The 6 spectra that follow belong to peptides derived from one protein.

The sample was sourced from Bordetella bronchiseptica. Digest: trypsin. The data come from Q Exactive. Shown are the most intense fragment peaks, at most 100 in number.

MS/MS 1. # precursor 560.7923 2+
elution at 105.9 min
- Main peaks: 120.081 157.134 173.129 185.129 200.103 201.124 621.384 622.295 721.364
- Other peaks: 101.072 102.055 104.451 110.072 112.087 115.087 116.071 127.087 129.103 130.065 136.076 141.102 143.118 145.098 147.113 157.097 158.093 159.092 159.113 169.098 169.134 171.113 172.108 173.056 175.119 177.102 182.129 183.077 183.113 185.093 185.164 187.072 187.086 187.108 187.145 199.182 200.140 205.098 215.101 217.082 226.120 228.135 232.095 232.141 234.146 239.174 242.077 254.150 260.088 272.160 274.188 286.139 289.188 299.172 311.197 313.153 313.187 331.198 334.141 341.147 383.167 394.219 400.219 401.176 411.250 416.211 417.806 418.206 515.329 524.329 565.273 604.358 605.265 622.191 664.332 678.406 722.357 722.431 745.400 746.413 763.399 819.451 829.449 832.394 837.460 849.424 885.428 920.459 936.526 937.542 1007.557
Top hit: SLAQVGFGEGR
Probability: 0.99
Fragment ions:
  101.072 immonium Q
  102.055 immonium E
  112.087 immonium R-NH3
  120.081 immonium F
  129.103 internal VG-CO
  157.097 internal VG
  158.093 y1-NH3+
  172.108 internal AQ-CO
  173.129 a2+
  175.119 y1+
  177.102 internal GF-CO
  183.113 b2-H2O+
  187.072 internal GE
  200.103 internal AQ
  200.140 internal QV-CO
  201.124 b2+
  205.098 internal GF
  228.135 internal QV
  232.141 y2+
  254.150 b3-H2O+
  272.160 b3+
  299.172 internal AQV
  313.187 internal LAQ
  334.141 internal FGE
  400.219 b4+
  401.176 y4-NH3+
  416.211 y8-H2O++
  418.206 y4+
  565.273 y5+
  605.265 y6-NH3+
  622.295 y6+
  721.364 y7+
  832.394 y8-NH3+
  849.424 y8+
  920.459 y9+
Probable co-eluting peptide: LAVDTPLHVR/2 at m/z 560.83, with b2+ 185.129, y2+ 274.188, y4+ 524.329, y5+ 621.384, y6+ 722.431, y7+ 837.460, y8+ 936.526

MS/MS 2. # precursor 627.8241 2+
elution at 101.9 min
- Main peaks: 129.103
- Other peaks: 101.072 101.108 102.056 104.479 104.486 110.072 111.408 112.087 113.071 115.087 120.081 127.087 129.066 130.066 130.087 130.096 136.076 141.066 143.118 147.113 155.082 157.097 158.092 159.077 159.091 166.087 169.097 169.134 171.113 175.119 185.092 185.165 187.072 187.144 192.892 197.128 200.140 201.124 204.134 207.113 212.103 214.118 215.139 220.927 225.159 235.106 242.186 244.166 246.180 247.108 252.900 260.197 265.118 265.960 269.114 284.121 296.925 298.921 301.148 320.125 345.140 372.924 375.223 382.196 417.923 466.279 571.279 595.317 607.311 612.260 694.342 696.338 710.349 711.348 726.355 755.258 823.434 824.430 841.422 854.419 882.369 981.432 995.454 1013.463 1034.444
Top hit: LKGDFSTMDLK
Probability: 0.99
Fragment ions:
  101.108 immonium K
  120.081 immonium F
  129.103 y1-H2O+
  130.087 y1-NH3+
  147.113 y1+
  225.159 b2-NH3+
  242.186 b2+
  260.197 y2+
  301.148 internal KGD
  320.125 internal GDF
  375.223 y3+
  571.279 y10++
  607.311 y5+
  694.342 y6+
  841.422 y7+
  995.454 b9+
  1013.463 y9+

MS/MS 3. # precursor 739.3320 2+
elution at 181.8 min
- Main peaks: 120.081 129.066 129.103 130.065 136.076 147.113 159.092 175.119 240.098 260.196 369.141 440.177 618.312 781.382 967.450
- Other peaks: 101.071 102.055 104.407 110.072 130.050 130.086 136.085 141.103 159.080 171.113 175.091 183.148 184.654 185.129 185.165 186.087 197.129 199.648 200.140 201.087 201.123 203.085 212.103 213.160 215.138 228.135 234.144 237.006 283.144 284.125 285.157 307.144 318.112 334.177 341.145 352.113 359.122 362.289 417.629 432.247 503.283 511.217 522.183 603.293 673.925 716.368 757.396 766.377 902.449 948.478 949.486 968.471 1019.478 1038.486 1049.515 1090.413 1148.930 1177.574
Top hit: (pyro)-QQEAAWYDAGDIK
Probability: 0.99
Fragment ions:
  101.071 immonium Q
  102.055 immonium E
  129.066 internal AG
  129.103 y1-H2O+
  130.086 y1-NH3+
  136.076 immonium Y
  147.113 y1+
  159.092 immonium W
  201.087 internal EA
  212.103 a2+
  240.098 b2+
  260.196 y2+
  341.145 a3+
  352.113 b3-NH3+
  359.122 internal DAGD
  369.141 b3+
  432.247 y4+
  440.177 b4+
  503.283 y5+
  511.217 b5+
  618.312 y6+
  781.382 y7+
  967.450 y8+
  1038.486 y9+

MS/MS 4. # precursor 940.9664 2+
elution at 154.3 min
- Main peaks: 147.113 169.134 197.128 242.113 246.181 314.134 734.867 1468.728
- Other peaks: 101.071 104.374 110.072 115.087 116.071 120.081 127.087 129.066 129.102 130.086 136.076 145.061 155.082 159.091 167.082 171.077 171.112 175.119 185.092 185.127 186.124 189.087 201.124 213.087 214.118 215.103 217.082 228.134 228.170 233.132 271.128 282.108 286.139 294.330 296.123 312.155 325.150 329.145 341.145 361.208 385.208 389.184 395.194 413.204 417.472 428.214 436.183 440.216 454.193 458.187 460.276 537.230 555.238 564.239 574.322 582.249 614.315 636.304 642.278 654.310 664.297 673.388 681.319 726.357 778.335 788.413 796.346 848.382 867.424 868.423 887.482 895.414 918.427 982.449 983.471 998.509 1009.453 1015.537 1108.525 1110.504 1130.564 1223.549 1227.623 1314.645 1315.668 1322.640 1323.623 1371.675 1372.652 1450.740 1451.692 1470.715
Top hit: TDPVPGSPDQVDVNVDVK
Probability: 0.99
Fragment ions:
  101.071 immonium Q
  127.087 internal PG-CO
  129.102 y1-H2O+
  130.086 y1-NH3+
  145.061 internal GS
  147.113 y1+
  155.082 internal PG
  167.082 internal SP-H2O
  169.134 internal PV-CO
  185.092 internal SP
  186.124 internal VN-CO
  189.087 a2+
  197.128 internal PV
  213.087 internal DP
  214.118 internal VN
  215.103 internal VD
  217.082 b2+
  228.134 internal QV
  228.170 y2-H2O+
  242.113 internal PGS
  246.181 y2+
  286.139 a3+
  296.123 b3-H2O+
  312.155 internal DPV
  314.134 b3+
  329.145 internal DVN
  341.145 internal PDQ
  361.208 y3+
  385.208 a4+
  395.194 b4-H2O+
  413.204 b4+
  428.214 internal VDVN
  440.216 internal PDQV
  454.193 internal PGSPD
  458.187 internal DQVD
  460.276 y4+
  555.238 internal PDQVD
  574.322 y5+
  582.249 internal PGSPDQ
  614.315 y11++
  636.304 b7-H2O+
  654.310 b7+
  673.388 y6+
  726.357 y14-NH3++
  734.867 y14++
  788.413 y7+
  848.382 b9-H2O+
  887.482 y8+
  998.509 y9-NH3+
  1015.537 y9+
  1130.564 y10+
  1227.623 y11+
  1314.645 y12+
  1371.675 y13+
  1451.692 y14-NH3+
  1468.728 y14+

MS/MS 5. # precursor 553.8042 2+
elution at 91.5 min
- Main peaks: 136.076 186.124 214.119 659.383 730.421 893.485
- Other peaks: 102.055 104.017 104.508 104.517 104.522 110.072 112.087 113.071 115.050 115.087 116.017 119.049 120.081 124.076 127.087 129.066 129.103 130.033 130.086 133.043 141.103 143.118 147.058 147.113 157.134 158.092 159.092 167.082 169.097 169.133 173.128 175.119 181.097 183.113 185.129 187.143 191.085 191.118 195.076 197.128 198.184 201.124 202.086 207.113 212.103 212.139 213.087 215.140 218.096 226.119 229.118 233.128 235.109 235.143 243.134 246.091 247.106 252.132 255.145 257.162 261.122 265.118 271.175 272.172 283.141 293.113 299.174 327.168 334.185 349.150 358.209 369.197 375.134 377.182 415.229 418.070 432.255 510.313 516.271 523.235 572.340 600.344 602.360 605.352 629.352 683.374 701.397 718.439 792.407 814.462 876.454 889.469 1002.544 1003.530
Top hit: NVYAGGIGTVR
Probability: 0.99
Fragment ions:
  112.087 immonium R-NH3
  115.050 internal GG
  129.066 internal AG
  136.076 immonium Y
  158.092 y1-NH3+
  173.128 internal TV-CO
  175.119 y1+
  183.113 internal TV-H2O
  186.124 a2+
  201.124 internal TV
  207.113 internal YA-CO
  214.119 b2+
  235.109 internal YA
  257.162 y2-NH3+
  299.174 internal AGGI
  349.150 internal YAGG
  358.209 y3-NH3+
  377.182 b3+
  415.229 y4-NH3+
  432.255 y4+
  602.360 y6+
  659.383 y7+
  730.421 y8+
  876.454 y9-NH3+
  893.485 y9+
Probable co-eluting peptide: M(ox)APYIFGHR/2 at m/z 554.27, with y3+ 369.197, y4+ 516.271, y5+ 629.352, y7+ 889.469

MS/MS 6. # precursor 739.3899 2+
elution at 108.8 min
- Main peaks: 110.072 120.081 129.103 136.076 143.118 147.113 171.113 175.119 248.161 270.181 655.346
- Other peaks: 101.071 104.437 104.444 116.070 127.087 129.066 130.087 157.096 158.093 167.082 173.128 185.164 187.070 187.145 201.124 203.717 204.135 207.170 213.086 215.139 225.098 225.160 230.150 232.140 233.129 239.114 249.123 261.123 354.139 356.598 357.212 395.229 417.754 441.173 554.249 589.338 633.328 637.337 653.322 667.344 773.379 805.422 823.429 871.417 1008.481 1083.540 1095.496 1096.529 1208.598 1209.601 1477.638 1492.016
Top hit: AVVLSHTDPYFTK
Probability: 0.99
Fragment ions:
  110.072 immonium H
  120.081 immonium F
  129.103 y1-H2O+
  130.087 y1-NH3+
  136.076 immonium Y
  143.118 a2+
  147.113 y1+
  171.113 b2+
  173.128 internal LS-CO
  201.124 internal LS
  213.086 internal DP
  225.098 internal SH
  230.150 y2-H2O+
  233.129 internal PY-CO
  239.114 internal HT
  248.161 y2+
  249.123 internal FT
  261.123 internal PY
  270.181 b3+
  354.139 internal HTD
  395.229 y3+
  441.173 internal SHTD
  637.337 y5-H2O+
  655.346 y5+
  805.422 b8-H2O+
  823.429 b8+
  871.417 y7+
  1008.481 y8+
  1083.540 b10+
  1208.598 y10+
  1209.601 y10+ iso1

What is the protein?
Outer membrane protein assembly factor BamA (bamA, A0ABR4RKG8).

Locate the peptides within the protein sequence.
SLAQVGFGEGR (118-128), QQEAAWYDAGDIK (376-388), TDPVPGSPDQVDVNVDVK (407-424), AVVLSHTDPYFTK (473-485), LKGDFSTMDLK (590-600), NVYAGGIGTVR (642-652).

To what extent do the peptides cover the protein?
Sequence coverage is 10% (77 of 773 residues).